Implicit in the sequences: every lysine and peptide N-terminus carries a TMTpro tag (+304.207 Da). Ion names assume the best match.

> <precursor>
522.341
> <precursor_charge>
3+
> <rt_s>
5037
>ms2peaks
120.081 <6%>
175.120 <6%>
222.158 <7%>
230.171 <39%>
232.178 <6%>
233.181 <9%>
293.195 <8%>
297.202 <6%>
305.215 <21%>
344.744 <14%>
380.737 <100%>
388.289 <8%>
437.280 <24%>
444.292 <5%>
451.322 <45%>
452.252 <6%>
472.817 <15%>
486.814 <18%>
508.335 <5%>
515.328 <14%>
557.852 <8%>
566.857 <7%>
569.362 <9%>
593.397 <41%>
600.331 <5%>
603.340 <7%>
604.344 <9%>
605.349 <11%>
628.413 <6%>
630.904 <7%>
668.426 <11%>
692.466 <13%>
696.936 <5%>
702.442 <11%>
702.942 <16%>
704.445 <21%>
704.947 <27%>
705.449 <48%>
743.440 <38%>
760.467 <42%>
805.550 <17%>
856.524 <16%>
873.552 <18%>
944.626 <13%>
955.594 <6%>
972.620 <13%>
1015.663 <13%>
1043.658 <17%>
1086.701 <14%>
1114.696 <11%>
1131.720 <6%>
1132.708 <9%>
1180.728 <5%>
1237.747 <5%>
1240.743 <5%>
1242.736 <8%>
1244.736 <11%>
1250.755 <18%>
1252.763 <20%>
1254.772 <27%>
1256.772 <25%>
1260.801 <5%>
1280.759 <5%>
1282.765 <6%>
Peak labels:
297.202: y3^2+
305.215: intact tag
380.737: b4^2+
437.280: b5^2+
451.322: y1
486.814: b6^2+
508.335: y7-H2O^2+
515.328: b2-NH3
557.852: b8^2+
593.397: y3
628.413: b3-NH3
692.466: y4
743.440: b4-NH3
760.467: b4
805.550: y5
856.524: b5-NH3
873.552: b5
944.626: a6
955.594: b6-NH3
972.620: b6
1015.663: a7
1043.658: b7
1086.701: a8
1114.696: b8
What it could be:
  RALDLVAAK [0.99]
Elemental formula: C58[13C]14H127N15[15N]4O18
Theoretical neutral mass: 1563.9958 Da
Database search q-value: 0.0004
Taxon: Mus musculus
Precursor neutral mass: 1564.001 Da
Stretches of unproven order: R1-D4

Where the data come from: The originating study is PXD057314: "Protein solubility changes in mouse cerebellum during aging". Taxonomy: Mus musculus. Sample conditions: run type: fraction series; material: cerebellum; fraction: 20. Digestion enzyme: trypsin. MS2 spectra: HCD, acquired on Orbitrap Exploris 480.